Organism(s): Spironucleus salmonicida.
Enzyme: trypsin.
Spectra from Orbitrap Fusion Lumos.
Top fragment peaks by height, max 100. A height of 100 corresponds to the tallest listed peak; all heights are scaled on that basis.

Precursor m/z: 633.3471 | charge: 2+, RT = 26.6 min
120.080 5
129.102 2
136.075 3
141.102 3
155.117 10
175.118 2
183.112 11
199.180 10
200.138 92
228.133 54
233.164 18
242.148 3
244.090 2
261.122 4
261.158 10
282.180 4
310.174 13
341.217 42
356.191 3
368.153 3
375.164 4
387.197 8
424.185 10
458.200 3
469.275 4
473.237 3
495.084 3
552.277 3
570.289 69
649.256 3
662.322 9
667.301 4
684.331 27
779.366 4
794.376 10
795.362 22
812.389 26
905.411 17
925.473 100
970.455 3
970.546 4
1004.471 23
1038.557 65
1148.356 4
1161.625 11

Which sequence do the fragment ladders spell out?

A precursor at m/z 633.3471 with charge 2+ means a neutral mass of 1264.680 Da.

y series, read from the C-terminus, beginning at water plus a proton (19.018):
y2 310.174: +291.156 = maybe K + Y; order not shown
y3 473.237: +163.063 = Y
y4 570.289: +97.052 = P
y5 684.331: +114.042 = N
y6 812.389: +128.058 = Q
y7 925.473: +113.084 = L/I
y8 1038.557: +113.084 = L/I
From the last y ion up to MH+: 227.13 = maybe A + R, or L/I + N, or Q + V; order not shown

The b ions, taken from the N-terminus, build up from a proton (1.007):
b2 228.133: +227.126 = maybe A + R, or L/I + N, or Q + V; order not shown
b3 341.217: +113.084 = L/I

Combined: [gap 227.126]LLQNPY[gap 291.156]. These steps give only the mass of each gap. Read L as L or I.

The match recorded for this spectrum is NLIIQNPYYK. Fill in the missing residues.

Gap 227.126 -> NL (227.127)
Gap 291.156 -> YK (291.158)
Its calculated mass is 1264.682 Da, and the precursor gives 1264.680.

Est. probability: 0.99
Fragment ions: 129.102 y1-H2O; 136.075 imm. Y; 200.138 a2; 228.133 b2; 242.148 int. IQ; 261.122 int. PY; 310.174 y2; 341.217 b3; 356.191 int. IQN; 375.164 int. NPY; 424.185 int. PYY; 469.275 int. IIQN; 473.237 y3; 552.277 y4-H2O; 570.289 y4; 667.301 y5-NH3; 684.331 y5; 795.362 y6-NH3; 812.389 y6; 925.473 y7; 1038.557 y8